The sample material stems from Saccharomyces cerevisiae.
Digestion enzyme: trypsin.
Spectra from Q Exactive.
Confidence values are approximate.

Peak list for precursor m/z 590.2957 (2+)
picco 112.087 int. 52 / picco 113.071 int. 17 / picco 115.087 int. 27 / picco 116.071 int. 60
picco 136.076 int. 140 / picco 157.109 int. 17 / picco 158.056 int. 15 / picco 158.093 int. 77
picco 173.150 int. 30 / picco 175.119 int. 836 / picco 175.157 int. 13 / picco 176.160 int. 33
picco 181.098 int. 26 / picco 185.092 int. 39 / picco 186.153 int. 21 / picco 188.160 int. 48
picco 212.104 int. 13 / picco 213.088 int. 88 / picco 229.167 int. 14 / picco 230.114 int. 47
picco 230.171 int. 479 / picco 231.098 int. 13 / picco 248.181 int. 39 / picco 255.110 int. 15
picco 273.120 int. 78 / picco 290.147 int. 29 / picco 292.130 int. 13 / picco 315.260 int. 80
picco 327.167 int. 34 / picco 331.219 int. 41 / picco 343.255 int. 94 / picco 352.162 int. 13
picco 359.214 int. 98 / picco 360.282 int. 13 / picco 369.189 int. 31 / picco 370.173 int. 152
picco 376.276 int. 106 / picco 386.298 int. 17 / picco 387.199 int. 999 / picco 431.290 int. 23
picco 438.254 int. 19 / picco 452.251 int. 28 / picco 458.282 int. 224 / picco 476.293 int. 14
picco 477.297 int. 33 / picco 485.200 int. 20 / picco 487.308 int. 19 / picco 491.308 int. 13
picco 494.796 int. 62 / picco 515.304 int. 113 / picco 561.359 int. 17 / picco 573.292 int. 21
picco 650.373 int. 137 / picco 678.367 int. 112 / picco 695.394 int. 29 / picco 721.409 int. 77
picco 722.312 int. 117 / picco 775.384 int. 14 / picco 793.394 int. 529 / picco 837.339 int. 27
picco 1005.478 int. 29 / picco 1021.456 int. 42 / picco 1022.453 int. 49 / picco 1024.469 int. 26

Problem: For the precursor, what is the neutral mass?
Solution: 1178.577 Da, calculated as (m/z − 1.00728) × 2.

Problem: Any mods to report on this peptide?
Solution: Yes, a TMT 6/10/11-plex tag on the N-terminus.

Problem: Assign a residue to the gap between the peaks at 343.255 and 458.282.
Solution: The separation is 115.027, consistent with aspartate (D) at residue mass 115.027.

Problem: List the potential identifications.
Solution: (tmt)-LDGYDPDR (0.99)

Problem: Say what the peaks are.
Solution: R-NH3 immonium (112.087) | Y immonium (136.076) | y1-H2O (157.109) | y1-NH3 (158.093) | y1 (175.119) | int DP-CO (185.092) | int DP (213.088) | whole tag (230.171) | y2-NH3 (273.120) | y2 (290.147) | a1 (315.260) | b1 (343.255) | y3-H2O (369.189) | y3-NH3 (370.173) | y3 (387.199) | b2 (458.282) | y4-NH3 (485.200) | a3 (487.308) | b3 (515.304) | a4 (650.373) | b4 (678.367) | y6 (722.312) | b5-H2O (775.384) | b5 (793.394) | y7 (837.339) | b7 (1005.478)

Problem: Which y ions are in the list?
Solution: y1, y2, y3, y6 and y7.

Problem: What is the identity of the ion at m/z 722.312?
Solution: The signal at m/z 722.312 is annotated y6: the last 6 residues (GYDPDR), charge 1+.

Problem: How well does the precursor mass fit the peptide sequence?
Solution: Computed m/z 590.2958, giving -0.2 ppm error.

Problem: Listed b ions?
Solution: b1, b2, b3, b4, b5 and b7.